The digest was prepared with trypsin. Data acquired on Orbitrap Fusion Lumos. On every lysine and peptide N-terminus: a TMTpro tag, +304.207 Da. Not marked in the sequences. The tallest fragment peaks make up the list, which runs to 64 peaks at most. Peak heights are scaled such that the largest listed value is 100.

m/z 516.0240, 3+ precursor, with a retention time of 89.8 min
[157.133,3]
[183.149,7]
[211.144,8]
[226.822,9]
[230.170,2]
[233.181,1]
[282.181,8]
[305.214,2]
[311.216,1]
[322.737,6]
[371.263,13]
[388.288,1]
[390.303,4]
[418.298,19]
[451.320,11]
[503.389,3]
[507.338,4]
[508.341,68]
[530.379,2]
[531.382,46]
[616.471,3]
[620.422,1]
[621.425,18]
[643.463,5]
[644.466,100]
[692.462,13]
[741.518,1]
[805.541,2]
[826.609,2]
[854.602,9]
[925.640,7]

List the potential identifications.
LILPLAIGK, probability 0.99

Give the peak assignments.
  644.466 b3
  508.341 y2
  531.382 b2
  418.298 b1
  621.425 y3
  692.462 y4
  451.320 y1
  854.602 b5
  211.144 int(LP)
  282.181 int(PLA)
  183.149 int(LP-CO)
  925.640 b6
  390.303 a1
  616.471 a3
  503.389 a2
  305.214 cleaved tag
  805.541 y5
  826.609 a5
  311.216 y3(2+)
  741.518 b4